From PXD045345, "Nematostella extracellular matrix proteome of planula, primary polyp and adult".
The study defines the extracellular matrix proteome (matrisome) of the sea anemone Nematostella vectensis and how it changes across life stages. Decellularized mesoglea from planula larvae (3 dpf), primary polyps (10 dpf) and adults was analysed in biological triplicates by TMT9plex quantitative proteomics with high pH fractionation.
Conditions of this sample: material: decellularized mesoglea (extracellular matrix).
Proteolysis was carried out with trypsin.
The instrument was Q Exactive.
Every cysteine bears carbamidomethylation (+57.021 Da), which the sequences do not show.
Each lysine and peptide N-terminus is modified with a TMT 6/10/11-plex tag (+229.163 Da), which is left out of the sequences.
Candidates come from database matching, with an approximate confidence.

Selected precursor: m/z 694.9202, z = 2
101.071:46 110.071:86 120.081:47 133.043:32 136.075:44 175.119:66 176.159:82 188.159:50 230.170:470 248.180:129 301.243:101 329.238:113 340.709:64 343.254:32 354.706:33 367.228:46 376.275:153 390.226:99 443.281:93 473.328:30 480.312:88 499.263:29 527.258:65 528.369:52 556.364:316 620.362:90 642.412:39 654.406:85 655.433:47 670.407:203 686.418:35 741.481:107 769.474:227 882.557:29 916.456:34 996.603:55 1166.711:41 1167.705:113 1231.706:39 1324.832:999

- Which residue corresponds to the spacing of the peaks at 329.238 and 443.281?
  The residue mass of asparagine (N) is 114.043, which matches the gap of 114.043.

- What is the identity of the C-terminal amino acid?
  That is lysine (K).

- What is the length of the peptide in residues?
  Its length is 8 residues.

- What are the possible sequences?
  * VNINVPM(ox)K	very high, 99%

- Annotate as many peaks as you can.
  230.17: tag ion; 556.36: b3; 769.47: b5; 670.41: b4; 376.28: y1; 329.24: b1; 741.48: a5; 301.24: a1; 443.28: b2; 620.36: y3; 996.60: y7-CH4SO; 528.37: a3; 655.43: y4-CH4SO; 642.41: a4; 882.56: y6-CH4SO